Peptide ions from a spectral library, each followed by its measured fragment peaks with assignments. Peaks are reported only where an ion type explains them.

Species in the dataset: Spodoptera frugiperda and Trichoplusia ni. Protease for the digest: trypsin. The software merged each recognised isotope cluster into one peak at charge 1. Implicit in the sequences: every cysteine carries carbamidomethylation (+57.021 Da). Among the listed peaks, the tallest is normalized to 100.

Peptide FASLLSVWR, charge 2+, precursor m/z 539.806
* (120.0810 41) F immonium
* (173.1287 8) int. SL-CO
* (175.1192 8) y1
* (191.1181 33) a2
* (201.1230 6) int. SL
* (219.1130 25) b2
* (288.1343 13) b3-H2O
* (306.1440 11) b3
* (314.2076 3) int. SLL
* (344.1724 4) y2-NH3
* (361.1986 5) y2
* (401.2208 5) b4-H2O
* (460.2692 7) y3
* (547.2993 48) y4
* (660.3833 54) y5
* (773.4695 19) y6
* (860.4995 100) y7
* (913.5308 3) y8-H2O
* (931.5420 28) y8
Probability: 99%

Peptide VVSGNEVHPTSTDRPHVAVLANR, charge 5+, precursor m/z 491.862
* (145.0603 3) int. SG
* (171.1496 19) a2
* (175.1186 2) y1
* (199.1445 5) b2
* (237.1349 3) int. VH
* (244.0939 2) int. NE
* (360.1993 6) y3
* (366.1782 2) int. EVH
* (388.1473 2) int. SGNE
* (473.2832 8) y4
* (572.3521 6) y5
* (643.3878 6) y6
* (718.3887 8) y13++
* (768.9147 5) y14++
* (976.5687 2) y9
* (1132.6663 8) y10
* (1615.8552 7) y15-H2O
* (1633.8799 100) y15
* (1770.9434 31) y16
* (1981.0481 4) y18-H2O
* (2113.1074 9) y19
* (2170.1133 15) y20
* (2257.1482 10) y21
Probability: 99%

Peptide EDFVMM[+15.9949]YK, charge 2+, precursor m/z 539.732
* (120.0811 84) F immonium
* (129.1026 10) y1-H2O
* (136.0759 26) Y immonium
* (147.1128 12) y1
* (217.0816 10) a2
* (227.0663 22) b2-H2O
* (245.0771 13) b2
* (310.1771 26) y2
* (393.2140 7) y3-CH4SO
* (457.2112 24) y3
* (524.2563 35) y4-CH4SO
* (588.2521 100) y4
* (623.3216 12) y5-CH4SO
* (687.3189 41) y5
* (770.3889 9) y6-CH4SO
Probability: 98%